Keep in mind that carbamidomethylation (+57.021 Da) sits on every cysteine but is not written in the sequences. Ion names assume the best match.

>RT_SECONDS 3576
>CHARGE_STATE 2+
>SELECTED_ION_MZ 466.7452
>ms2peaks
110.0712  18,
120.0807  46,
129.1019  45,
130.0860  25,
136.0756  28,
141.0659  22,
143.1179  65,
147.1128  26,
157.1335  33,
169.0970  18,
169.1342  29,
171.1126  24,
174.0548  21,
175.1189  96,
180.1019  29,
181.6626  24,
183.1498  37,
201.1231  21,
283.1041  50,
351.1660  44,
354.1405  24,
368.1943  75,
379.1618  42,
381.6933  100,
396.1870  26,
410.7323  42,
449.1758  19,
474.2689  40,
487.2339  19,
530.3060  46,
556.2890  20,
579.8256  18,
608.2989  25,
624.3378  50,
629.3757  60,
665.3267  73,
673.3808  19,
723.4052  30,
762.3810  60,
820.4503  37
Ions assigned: 147.11 -> y1 +K, 608.30 -> y5, 665.33 -> y6 +G, 762.38 -> y7 +P, 381.69 -> y7++, 171.11 -> b2 +GL, 129.10 -> y1-H2O, 130.09 -> y1-NH3, 143.12 -> a2, 120.08 -> immonium F
Best hit: GLPGFGEQK [very strong, 99%]
PTMs: none
Monoisotopic mass: 931.4763 Da
Error: -0.5 ppm
Matched intensity: 32%
Bond coverage: 4 of 8
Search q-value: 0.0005
Organism: Mycobacterium tuberculosis
Order not fixed by the main ion series: G1-L2, F5-Q8

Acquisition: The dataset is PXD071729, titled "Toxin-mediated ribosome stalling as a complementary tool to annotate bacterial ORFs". Organism(s): Mycobacterium tuberculosis H37Rv. Proteolysis: trypsin. These spectra were measured on Orbitrap Eclipse.